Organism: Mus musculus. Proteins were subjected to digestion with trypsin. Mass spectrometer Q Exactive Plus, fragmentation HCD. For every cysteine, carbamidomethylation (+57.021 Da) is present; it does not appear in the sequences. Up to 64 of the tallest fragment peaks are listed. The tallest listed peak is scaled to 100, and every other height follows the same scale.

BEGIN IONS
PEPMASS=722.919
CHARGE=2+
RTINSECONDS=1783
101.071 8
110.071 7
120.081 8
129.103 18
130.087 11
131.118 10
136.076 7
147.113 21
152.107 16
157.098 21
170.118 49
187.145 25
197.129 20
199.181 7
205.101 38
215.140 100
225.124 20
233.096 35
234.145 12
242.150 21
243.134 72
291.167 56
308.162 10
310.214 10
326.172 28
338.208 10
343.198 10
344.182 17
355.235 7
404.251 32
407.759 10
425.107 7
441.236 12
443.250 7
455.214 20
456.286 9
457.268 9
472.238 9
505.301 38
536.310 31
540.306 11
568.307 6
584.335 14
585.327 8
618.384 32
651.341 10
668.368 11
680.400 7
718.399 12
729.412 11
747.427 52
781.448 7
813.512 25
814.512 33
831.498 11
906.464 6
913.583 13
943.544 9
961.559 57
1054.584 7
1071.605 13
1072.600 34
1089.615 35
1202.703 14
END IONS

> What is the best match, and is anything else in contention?
ELIQK[hydroxyisobutyryl]ELTIGSK (90%)

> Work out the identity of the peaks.
  215.14 a2
  243.13 b2
  961.56 y8
  291.17 y3
  747.43 y7
  505.30 y5
  1089.62 y9
  1072.60 y9-NH3
  404.25 y4
  618.38 y6
  536.31 y9-H2O++
  326.17 int(K[hydroxyisobutyryl]E-H2O)
  147.11 y1
  242.15 int(IQ)
  225.12 b2-H2O
  129.10 y1-H2O
  344.18 int(K[hydroxyisobutyryl]E)
  1202.70 y10
  1071.61 y9-H2O
  234.15 y2
  729.41 y7-H2O
  130.09 y1-NH3
  338.21 b3-H2O
  343.20 int(QK[hydroxyisobutyryl])
  472.24 int(QK[hydroxyisobutyryl]E)
  457.27 int(K[hydroxyisobutyryl]EL)
  943.54 y8-H2O
  456.29 int(IQK[hydroxyisobutyryl])
  585.33 int(IQK[hydroxyisobutyryl]E)
  101.07 immonium Q
  355.24 int(LIQ)
  680.40 b5-H2O

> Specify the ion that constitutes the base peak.
m/z 215.140 corresponds to a2, i.e. the first 2 residues (EL), charge 1+, minus CO.

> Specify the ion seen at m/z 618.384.
mz=618.384; ion=y6; description=the last 6 residues (LTIGSK), charge 1+

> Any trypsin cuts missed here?
Missed cleavages: none.